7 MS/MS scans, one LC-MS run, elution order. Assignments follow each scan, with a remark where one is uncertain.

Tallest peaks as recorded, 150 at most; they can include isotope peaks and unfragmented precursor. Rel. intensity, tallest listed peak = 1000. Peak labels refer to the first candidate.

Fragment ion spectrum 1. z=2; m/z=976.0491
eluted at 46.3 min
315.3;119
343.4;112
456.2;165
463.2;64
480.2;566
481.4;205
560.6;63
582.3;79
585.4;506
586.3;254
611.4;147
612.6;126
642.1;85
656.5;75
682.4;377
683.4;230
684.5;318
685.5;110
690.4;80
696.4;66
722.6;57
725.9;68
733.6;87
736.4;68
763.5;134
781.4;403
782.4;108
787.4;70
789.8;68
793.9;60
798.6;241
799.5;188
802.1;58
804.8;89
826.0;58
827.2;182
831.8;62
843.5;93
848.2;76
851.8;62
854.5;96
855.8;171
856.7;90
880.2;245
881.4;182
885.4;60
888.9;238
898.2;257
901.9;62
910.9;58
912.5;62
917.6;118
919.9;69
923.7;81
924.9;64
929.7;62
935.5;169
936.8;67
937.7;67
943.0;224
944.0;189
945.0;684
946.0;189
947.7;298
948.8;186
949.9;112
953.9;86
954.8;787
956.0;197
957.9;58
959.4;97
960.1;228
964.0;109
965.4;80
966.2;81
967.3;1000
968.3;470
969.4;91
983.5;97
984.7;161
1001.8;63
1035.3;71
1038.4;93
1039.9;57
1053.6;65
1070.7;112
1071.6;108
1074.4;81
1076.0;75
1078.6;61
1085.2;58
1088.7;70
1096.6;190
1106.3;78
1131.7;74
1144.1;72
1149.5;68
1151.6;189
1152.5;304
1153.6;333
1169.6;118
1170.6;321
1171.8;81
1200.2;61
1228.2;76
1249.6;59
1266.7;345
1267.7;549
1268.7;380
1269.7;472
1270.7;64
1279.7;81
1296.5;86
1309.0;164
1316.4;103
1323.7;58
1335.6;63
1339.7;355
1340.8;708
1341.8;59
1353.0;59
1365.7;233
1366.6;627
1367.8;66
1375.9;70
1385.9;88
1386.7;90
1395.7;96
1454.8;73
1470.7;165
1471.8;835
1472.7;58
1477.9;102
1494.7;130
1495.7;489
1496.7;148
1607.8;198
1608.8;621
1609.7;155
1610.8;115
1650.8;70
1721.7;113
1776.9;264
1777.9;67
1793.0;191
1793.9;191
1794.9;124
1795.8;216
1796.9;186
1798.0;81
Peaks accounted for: 480.2 (y4), 611.4 (y5), 682.4 (y6), 781.4 (y7), 967.3 (y9), 1152.5 (y11), 1266.7 (y12), 1365.7 (y13), 1494.7 (y14), 1607.8 (y15), 343.4 (b1), 456.2 (b2), 585.4 (b3), 684.5 (b4), 798.6 (b5), 983.5 (b7), 1070.7 (b8), 1169.6 (b9), 1339.7 (b11), 1470.7 (b12), 463.2 (y4-NH3), 1078.6 (y10-NH3), 1249.6 (y12-NH3), 965.4 (b7-H2O), 1053.6 (b8-NH3), 1151.6 (b9-H2O), 315.3 (a1), 656.5 (a4), 481.4 (y4 M+1), 586.3 (b3 M+1), 685.5 (b4 M+1), 782.4 (y7 M+1), 968.3 (y9 M+1)
Putative peptide: [TMT6plex]-IIEVNGQSVVAMPHAR at M+1
Chance of being right: 70%
Next best: [TMT6plex]-IIEVN[Deamidated]GQSVVAMPHAR (15%); [TMT6plex]-IIEVNGQ[Deamidated]SVVAMPHAR (10%)
Measured neutral mass: 1950.084 Da (M+1 peak)

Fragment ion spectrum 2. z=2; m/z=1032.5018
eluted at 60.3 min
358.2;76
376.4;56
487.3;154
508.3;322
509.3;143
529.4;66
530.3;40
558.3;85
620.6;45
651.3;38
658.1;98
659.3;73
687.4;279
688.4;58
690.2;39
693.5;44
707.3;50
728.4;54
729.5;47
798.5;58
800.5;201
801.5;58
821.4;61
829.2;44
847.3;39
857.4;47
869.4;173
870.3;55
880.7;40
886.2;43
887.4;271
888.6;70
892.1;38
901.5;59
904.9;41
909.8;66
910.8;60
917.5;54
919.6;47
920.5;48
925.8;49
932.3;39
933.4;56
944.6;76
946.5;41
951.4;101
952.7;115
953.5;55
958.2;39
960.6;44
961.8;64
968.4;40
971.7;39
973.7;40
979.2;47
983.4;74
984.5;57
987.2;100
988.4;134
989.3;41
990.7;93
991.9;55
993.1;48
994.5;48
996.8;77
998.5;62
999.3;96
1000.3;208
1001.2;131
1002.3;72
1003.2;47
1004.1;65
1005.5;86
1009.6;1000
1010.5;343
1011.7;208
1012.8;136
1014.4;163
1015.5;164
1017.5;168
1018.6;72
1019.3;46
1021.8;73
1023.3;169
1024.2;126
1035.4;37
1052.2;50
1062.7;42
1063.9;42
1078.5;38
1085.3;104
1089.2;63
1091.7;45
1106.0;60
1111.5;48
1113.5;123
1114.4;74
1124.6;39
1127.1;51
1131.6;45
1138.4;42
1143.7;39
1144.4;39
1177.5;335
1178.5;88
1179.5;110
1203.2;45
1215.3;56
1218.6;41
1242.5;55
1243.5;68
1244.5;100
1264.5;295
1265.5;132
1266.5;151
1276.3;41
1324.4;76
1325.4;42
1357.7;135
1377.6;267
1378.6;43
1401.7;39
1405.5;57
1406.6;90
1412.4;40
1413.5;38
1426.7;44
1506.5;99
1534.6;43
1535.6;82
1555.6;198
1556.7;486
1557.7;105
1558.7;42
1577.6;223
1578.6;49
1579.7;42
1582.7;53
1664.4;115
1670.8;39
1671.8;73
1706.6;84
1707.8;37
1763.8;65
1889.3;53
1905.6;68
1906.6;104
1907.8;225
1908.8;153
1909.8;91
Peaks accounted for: 707.3 (y6), 951.4 (y8), 1177.5 (y10), 1264.5 (y11), 1377.6 (y12), 1506.5 (y13), 1577.6 (y14), 1706.6 (y15), 358.2 (b1), 487.3 (b2), 558.3 (b3), 687.4 (b4), 800.5 (b5), 887.4 (b6), 1113.5 (b8), 1244.5 (b9), 1357.7 (b10), 690.2 (y6-NH3), 933.4 (y8-H2O), 869.4 (b6-H2O), 1023.3 (precursor-H2O++), 688.4 (b4 M+1), 801.5 (b5 M+1), 888.6 (b6 M+1), 1114.4 (b8 M+1), 1178.5 (y10 M+1), 1265.5 (y11 M+1), 1378.6 (y12 M+1), 1578.6 (y14 M+1), 1707.8 (y15 M+1)
Putative peptide: [TMT6plex]-QEAELSPEMIS[Formyl]SGSWR
Chance of being right: 30%
Next best: [TMT6plex]-QEAELSPEMISS[Formyl]GSWR (30%); [TMT6plex]-QEAELSPEMISSGS[Formyl]WR (30%)
Measured neutral mass: 2062.989 Da

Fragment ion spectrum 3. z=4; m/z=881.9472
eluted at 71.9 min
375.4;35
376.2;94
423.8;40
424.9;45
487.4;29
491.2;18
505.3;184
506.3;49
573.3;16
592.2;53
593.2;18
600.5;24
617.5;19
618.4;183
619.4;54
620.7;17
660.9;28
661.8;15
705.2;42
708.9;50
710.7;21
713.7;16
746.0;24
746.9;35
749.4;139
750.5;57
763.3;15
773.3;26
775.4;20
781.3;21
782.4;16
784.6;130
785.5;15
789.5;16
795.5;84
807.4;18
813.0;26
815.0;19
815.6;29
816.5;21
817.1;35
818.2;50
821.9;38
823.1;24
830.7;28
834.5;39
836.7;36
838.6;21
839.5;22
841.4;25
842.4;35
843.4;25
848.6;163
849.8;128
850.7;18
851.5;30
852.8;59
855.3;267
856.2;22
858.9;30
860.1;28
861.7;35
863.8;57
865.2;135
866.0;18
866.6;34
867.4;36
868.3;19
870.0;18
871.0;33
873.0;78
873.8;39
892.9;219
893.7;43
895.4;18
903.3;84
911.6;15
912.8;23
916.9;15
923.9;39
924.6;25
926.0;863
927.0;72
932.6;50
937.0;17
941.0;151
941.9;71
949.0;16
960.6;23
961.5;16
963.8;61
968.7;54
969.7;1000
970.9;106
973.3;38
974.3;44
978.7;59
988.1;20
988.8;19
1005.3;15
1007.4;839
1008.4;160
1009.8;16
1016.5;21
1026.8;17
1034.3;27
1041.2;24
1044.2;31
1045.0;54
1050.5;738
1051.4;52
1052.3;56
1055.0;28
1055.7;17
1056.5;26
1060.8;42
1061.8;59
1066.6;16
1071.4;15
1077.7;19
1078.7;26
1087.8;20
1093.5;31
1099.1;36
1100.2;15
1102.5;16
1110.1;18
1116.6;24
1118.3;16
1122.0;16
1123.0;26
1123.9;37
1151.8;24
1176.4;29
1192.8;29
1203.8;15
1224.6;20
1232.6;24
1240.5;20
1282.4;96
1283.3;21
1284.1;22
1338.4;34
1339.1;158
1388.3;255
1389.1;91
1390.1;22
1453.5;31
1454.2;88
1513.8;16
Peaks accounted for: 376.2 (y1), 505.3 (y2), 618.4 (y3), 749.4 (y4), 848.6 (y5), 858.9 (b13++), 855.3 (b20+++), 1339.1 (b21++), 892.9 (b21+++), 1388.3 (b22++), 926.0 (b22+++), 1454.2 (b23++), 969.7 (b23+++), 1007.4 (b24+++), 1050.5 (b25+++), 506.3 (y2 M+1), 619.4 (y3 M+1), 750.5 (y4 M+1)
Putative peptide: [TMT6plex]-RIPHIPGTLEDEEEEEDNDDIVMLEK[TMT6plex] at M+1
Chance of being right: 85%
Next best: [TMT6plex]-RIPHIPGTLEDEEEEEDN[Deamidated]DDIVMLEK[TMT6plex] (10%)
Formula: C145[13C]8H245N35[15N]2O55S; Explained intensity: 53%; Measured neutral mass: 3523.760 Da (M+1 peak)

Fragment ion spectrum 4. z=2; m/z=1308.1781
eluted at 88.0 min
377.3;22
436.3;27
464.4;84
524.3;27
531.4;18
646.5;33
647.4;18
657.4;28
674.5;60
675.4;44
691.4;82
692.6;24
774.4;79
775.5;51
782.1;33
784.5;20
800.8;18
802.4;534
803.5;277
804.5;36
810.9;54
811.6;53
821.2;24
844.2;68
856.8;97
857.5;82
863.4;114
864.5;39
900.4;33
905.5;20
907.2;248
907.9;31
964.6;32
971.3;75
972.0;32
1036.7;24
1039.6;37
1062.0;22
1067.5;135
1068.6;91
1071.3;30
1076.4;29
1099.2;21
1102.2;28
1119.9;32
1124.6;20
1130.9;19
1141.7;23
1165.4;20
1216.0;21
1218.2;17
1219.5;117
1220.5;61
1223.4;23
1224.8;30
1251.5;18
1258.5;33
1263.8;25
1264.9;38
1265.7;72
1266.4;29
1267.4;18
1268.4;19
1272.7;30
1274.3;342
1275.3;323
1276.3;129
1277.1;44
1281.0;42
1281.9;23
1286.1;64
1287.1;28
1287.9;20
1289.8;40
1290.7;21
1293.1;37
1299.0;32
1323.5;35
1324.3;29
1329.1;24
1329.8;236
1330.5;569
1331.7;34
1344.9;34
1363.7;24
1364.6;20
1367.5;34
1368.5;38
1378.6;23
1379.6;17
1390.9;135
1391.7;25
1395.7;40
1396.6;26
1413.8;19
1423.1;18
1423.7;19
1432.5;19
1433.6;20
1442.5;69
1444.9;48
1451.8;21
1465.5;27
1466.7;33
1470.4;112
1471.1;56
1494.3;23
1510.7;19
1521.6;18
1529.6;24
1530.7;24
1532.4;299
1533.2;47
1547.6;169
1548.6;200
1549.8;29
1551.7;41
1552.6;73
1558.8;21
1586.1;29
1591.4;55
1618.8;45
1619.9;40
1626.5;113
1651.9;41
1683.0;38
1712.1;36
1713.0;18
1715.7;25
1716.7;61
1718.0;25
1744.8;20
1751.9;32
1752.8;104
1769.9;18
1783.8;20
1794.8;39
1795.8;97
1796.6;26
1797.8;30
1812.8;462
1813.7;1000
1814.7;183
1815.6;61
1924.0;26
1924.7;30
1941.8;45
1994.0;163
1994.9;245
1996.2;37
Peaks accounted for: 524.3 (y4), 863.4 (y7), 1219.5 (y11), 1547.6 (y15), 1618.8 (y16), 1715.7 (y17), 1812.8 (y18), 907.2 (y18++), 464.4 (b2), 674.5 (b4), 802.4 (b5), 1067.5 (b8), 1395.7 (b12), 1751.9 (b16), 1433.6 (y14-NH3), 1529.6 (y15-H2O), 1530.7 (y15-NH3), 1794.8 (y18-H2O), 1795.8 (y18-NH3), 1378.6 (b12-NH3), 1039.6 (a8), 1551.7 (a14), 803.5 (b5 M+1), 864.5 (y7 M+1), 1068.6 (b8 M+1), 1220.5 (y11 M+1), 1379.6 (b12-NH3 M+1), 1396.6 (b12 M+1), 1548.6 (y15 M+1), 1619.9 (y16 M+1), 1796.6 (y18-NH3 M+1)
Putative peptide: [TMT6plex]-FSPLQPPAPSGSPSATPLEFDSR at M+1
Chance of being right: 90%
Next best: none
Formula: C115[13C]4H181N28[15N]O37; Explained intensity: 30%; Measured neutral mass: 2614.342 Da (M+1 peak)

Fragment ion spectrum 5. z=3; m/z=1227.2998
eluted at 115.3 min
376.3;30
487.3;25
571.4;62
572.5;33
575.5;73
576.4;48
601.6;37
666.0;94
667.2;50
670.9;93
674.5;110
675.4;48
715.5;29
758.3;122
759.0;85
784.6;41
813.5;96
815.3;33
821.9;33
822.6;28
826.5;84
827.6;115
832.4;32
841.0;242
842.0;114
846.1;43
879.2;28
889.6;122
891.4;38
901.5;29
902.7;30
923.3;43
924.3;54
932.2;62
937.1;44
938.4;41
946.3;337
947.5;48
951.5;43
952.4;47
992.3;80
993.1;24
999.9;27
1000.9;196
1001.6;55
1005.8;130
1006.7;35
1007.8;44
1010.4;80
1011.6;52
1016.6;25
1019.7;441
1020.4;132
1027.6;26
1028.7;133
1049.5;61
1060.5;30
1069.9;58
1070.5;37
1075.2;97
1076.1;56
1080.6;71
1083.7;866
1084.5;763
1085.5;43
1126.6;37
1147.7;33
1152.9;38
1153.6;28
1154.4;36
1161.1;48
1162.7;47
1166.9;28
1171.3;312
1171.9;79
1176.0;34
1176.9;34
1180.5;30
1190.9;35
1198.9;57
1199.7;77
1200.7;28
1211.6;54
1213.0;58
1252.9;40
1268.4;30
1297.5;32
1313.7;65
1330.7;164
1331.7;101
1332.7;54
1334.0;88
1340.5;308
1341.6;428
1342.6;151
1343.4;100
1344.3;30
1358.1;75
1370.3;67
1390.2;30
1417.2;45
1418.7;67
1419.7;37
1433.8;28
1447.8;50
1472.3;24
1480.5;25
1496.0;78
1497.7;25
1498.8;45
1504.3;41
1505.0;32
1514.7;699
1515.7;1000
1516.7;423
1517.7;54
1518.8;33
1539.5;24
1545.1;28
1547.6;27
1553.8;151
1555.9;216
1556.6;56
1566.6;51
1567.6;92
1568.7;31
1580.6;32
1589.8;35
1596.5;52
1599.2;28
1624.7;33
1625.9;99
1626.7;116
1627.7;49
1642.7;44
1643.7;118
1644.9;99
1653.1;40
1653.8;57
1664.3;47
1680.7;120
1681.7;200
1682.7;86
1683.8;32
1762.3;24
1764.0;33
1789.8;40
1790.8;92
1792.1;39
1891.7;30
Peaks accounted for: 376.3 (y1), 674.5 (y4), 901.5 (y6), 1330.7 (y10), 666.0 (y10++), 1514.7 (y12), 1642.7 (y13), 1789.8 (y14), 1000.9 (y16++), 1433.8 (y23++), 571.4 (b3), 951.5 (b6), 1080.6 (b7), 1211.6 (b8), 1340.5 (b9), 670.9 (b9++), 1566.6 (b11), 1680.7 (b12), 841.0 (b12++), 889.6 (b13++), 946.3 (b14++), 1019.7 (b15++), 1083.7 (b16++), 1625.9 (y13-NH3), 1643.7 (b27-H2O++), 675.4 (y4 M+1), 1331.7 (y10 M+1), 1626.7 (y13-NH3 M+1)
Putative peptide: [TMT6plex]-ILDGWHEMEPENPLFQPSPSMNNLVAQK[TMT6plex]
Chance of being right: 99%
Next best: none
Formula: C159[13C]8H257N39[15N]2O48S2; Precursor error: +5.3 ppm; Explained intensity: 33%; Measured neutral mass: 3678.878 Da; Cleavage: one end was not made by the enzyme

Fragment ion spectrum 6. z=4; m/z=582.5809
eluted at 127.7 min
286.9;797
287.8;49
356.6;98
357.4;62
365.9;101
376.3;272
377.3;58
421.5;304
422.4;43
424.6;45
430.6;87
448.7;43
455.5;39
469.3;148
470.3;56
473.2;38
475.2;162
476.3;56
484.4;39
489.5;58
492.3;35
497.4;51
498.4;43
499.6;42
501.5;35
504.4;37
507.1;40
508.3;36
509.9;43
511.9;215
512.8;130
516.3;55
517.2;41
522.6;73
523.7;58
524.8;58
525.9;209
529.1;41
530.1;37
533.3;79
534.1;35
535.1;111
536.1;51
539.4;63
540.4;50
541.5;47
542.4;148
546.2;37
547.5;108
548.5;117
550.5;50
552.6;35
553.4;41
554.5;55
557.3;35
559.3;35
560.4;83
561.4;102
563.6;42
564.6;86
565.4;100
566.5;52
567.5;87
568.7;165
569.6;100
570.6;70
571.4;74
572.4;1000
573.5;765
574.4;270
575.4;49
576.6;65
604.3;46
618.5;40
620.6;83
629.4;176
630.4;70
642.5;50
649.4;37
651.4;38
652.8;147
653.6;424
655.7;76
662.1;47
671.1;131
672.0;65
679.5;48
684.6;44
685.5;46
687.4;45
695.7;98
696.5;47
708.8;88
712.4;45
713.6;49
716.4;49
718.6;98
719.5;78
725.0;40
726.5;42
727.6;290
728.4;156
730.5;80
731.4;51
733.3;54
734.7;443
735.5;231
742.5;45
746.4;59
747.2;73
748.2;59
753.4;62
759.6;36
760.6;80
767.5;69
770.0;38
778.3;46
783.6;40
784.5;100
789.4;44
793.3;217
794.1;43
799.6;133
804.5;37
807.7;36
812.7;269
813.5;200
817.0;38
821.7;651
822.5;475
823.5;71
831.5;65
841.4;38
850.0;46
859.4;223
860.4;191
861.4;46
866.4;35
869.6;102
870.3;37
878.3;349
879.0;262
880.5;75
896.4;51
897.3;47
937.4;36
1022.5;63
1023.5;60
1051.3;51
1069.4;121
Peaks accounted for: 376.3 (y1), 475.2 (y2), 572.4 (y3), 286.9 (y3++), 685.5 (y4), 742.5 (y5), 652.8 (y10++), 734.7 (y11++), 516.3 (b3), 629.4 (b4), 730.5 (b5), 859.4 (b6), 1022.5 (b7), 671.1 (b10++), 727.6 (b11++), 821.7 (b13++), 878.3 (b14++), 718.6 (b11-H2O++), 377.3 (y1 M+1), 476.3 (y2 M+1), 630.4 (b4 M+1)
Putative peptide: [TMT6plex]-QGTLTEYFNGLMGLPVK[TMT6plex] at M+1
Chance of being right: 98%
Next best: none
Formula: C101[13C]8H174N22[15N]2O29S; Explained intensity: 32%; Measured neutral mass: 2326.294 Da (M+1 peak)

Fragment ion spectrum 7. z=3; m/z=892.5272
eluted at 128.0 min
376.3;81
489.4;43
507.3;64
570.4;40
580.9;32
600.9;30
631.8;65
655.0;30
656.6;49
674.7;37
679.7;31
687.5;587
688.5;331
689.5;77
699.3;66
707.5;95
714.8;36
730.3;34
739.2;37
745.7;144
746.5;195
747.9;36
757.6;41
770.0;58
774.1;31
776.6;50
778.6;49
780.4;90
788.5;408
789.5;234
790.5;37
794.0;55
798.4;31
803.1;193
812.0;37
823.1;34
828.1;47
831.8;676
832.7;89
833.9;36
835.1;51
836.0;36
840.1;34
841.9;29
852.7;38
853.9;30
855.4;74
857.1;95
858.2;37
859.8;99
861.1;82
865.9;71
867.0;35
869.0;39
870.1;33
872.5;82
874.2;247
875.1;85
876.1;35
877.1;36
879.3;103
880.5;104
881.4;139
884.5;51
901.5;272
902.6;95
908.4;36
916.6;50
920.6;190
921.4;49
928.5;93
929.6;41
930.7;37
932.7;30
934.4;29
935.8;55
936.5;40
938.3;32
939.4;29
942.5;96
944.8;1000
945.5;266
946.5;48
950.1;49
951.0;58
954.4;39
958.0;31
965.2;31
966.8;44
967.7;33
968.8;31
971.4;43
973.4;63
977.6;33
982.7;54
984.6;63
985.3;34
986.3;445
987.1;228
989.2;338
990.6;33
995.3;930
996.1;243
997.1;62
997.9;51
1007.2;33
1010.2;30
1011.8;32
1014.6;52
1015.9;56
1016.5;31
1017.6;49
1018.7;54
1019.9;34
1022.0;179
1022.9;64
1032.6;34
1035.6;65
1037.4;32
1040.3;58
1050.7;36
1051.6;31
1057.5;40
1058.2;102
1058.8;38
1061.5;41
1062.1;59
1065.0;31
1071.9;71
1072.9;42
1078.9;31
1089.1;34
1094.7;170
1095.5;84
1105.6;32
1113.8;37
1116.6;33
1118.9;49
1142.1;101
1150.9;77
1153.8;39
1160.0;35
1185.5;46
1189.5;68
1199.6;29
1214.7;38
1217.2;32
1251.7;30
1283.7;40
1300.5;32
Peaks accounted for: 376.3 (y1), 489.4 (y2), 687.5 (y4), 788.5 (y5), 901.5 (y6), 1014.6 (y7), 872.5 (y14++), 570.4 (b4), 745.7 (b12++), 803.1 (b13++), 831.8 (b14++), 944.8 (b16++), 995.3 (b17++), 986.3 (b17-H2O++), 707.5 (y11++ or b5), 1142.1 (b20-NH3++ or b20-H2O++), 789.5 (y5 M+1), 902.6 (y6 M+1)
Putative peptide: [TMT6plex]-GIAVHPELFS[Dehydrated]IDNGLLTPTLK[TMT6plex]
Chance of being right: 65%
Next best: [TMT6plex]-GIAVHPE[Dehydrated]LFSIDNGLLTPTLK[TMT6plex] (20%)
Measured neutral mass: 2674.560 Da

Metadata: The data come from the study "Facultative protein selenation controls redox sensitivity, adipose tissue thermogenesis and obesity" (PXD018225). The biological source of the sample is Mus musculus. Cleaved with trypsin. Peptides were fragmented with CID and the spectra were recorded on LTQ Orbitrap Velos. Fragments were measured at unit resolution, so match them within 0.5 m/z.